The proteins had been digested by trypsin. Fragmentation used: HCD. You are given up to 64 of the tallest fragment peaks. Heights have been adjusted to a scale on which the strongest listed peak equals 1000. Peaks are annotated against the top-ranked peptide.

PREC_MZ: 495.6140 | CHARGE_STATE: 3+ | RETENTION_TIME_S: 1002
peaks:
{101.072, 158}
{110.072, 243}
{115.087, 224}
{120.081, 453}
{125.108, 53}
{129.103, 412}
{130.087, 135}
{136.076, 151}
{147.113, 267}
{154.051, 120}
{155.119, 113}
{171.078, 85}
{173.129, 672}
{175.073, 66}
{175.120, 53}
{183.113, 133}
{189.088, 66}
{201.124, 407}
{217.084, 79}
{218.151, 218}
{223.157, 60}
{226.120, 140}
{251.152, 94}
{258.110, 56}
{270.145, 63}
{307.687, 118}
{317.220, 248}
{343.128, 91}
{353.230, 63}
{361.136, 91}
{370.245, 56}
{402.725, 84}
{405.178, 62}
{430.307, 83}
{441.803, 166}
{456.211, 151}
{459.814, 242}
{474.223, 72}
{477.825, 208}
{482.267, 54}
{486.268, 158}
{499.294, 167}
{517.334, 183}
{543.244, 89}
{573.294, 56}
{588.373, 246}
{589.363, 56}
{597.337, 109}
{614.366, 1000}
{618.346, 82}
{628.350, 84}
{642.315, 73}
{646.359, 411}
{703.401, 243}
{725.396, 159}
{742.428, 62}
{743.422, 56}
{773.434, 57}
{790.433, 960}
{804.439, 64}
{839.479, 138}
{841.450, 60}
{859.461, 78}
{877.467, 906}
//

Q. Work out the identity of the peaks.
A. {"y1 +K": 147.113, "y5": 614.366, "y5++": 307.687, "y6 +Q": 742.428, "y7 +P": 839.479, "b3 +KLQ": 370.245, "b4 +E": 499.294, "b5 +F": 646.359, "b6 +P": 743.422, "y1-H2O": 129.103, "y1-NH3": 130.087, "y5-NH3": 597.337, "b4-NH3": 482.267, "b5-H2O": 628.350, "b6-H2O": 725.396, "int PVR": 353.230, "int QEF": 405.178, "imm(Q)": 101.072, "imm(F)": 120.081}

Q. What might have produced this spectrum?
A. KLQEFPQPVRDK - 0.99
Apparently also in the isolation window: LSSDASIVAK, charge 2, m/z 495.78; its peaks: b2 201.124, y2 218.151, y3 317.220, y4 430.307, b5 474.223, y5 517.334, y6 588.373, y7 703.401, y8 790.433, y9 877.467